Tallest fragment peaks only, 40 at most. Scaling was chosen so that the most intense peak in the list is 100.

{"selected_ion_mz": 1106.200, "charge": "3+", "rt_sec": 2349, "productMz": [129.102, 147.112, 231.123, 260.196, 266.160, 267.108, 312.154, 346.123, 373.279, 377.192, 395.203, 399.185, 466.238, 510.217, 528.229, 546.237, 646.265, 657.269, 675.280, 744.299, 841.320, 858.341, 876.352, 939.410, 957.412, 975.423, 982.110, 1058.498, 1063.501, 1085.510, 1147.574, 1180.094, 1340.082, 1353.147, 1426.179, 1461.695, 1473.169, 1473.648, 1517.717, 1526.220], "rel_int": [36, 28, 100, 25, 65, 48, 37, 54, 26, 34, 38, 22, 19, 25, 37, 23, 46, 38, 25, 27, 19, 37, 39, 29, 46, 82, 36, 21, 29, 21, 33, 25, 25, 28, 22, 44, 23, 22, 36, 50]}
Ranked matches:
* KHEAFETDFTVHKDRVNDVC(cam)TNGQDLIK [90%]
Share of listed intensity explained: 41%
Backbone bonds with an ion: 9 of 27
Source protein: Spectrin alpha chain, non-erythrocytic 1 (SPTAN1, Q13813)
Species: Homo sapiens
Neutral mass: 3315.578 Da
Order not shown by the fragments: F5-D8, F9-D18, V19-D25
Assigned peaks: {"y1+": 147.11, "y2+": 260.20, "y3+": 373.28, "y10+": 1147.57, "y20++": 1180.09, "y24++": 1426.18, "y25++": 1461.70, "y26++": 1526.22, "y27+++": 1063.50, "b2+": 266.16, "b3+": 395.20, "b4+": 466.24, "b18++": 1085.51, "y1-H2O+": 129.10, "y26-NH3++": 1517.72, "b3-H2O+": 377.19, "internal ETD": 346.12}

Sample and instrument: The origin of the sample is Homo sapiens. The sample: clinical group: histologically normal; time: fetal; material: liver; extract: basic reversed-phase peptide fractionation; method: basic reversed-phase fractionation, LTQ Orbitrap Elite; fraction: 01. Proteins were subjected to digestion with trypsin. MS2 fragmentation method: HCD.